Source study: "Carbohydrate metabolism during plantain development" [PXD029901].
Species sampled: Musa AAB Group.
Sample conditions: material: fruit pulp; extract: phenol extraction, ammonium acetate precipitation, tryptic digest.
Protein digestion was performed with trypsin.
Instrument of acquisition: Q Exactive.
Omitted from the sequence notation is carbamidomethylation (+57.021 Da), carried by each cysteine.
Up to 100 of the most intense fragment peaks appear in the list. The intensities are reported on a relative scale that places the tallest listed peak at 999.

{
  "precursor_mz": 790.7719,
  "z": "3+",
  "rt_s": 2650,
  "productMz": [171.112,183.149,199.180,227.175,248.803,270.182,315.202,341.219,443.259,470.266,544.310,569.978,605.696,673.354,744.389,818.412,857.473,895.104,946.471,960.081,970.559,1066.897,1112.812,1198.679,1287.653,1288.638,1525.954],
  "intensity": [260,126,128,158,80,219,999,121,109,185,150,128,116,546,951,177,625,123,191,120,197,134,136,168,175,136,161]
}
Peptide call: AVVAEYGQQILDLLLAETQPAK
Estimated probability: 0.99
Mods: none
Molecular formula: C107H176N26O34
Bonds covered: 15 of 21
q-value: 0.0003
Order taken from the database: A1-V2, Y6-Q8, P20-K22
Peak labels: {"b(2)": 171.112, "int(IL-28)": 199.180, "int(IL)": 227.175, "b(3)": 270.182, "y(3)": 315.202, "b(4)": 341.219, "y(4)": 443.259, "b(5)": 470.266, "y(5)": 544.310, "y(6)": 673.354, "y(7)": 744.389, "b(8)": 818.412, "y(8)": 857.473, "b(9)": 946.471, "y(9)": 970.559, "y(11)": 1198.679, "b(12)": 1287.653}